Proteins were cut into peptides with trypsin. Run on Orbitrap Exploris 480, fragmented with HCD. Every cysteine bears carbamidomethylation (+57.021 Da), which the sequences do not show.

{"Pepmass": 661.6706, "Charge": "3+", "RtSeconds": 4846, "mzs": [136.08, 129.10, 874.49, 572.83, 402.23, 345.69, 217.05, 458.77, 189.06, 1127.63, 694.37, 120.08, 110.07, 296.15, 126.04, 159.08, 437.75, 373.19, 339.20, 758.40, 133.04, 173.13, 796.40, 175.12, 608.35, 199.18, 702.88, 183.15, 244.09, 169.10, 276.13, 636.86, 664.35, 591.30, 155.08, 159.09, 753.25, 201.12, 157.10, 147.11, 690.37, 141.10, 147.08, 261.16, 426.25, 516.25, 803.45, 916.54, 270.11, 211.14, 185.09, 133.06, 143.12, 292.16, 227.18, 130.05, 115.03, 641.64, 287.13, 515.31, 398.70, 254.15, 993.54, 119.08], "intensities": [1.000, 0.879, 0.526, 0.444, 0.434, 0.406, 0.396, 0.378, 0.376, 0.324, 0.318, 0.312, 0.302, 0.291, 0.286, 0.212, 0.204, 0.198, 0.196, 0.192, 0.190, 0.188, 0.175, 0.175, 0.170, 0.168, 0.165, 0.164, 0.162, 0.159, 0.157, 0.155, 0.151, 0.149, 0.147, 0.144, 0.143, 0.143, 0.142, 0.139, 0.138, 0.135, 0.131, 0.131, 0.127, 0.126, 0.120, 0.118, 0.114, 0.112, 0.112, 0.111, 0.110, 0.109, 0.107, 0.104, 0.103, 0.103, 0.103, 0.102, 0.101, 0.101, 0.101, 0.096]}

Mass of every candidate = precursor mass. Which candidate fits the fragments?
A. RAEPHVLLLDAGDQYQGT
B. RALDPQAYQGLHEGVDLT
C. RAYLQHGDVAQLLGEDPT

Choice A, RAEPHVLLLDAGDQYQGT.

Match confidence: 0.99
Assigned peaks: 591.30 b5, 296.15 b5^2, 690.37 b6, 345.69 b6^2, 803.45 b7, 402.23 b7^2, 916.54 b8, 458.77 b8^2, 515.31 b9^2, 572.83 b10^2, 608.35 b11^2, 636.86 b12^2, 694.37 b13^2, 758.40 b14^2, 159.08 y2-18, 287.13 y3-18, 244.09 internal DAG, 110.07 immonium H, 136.08 immonium Y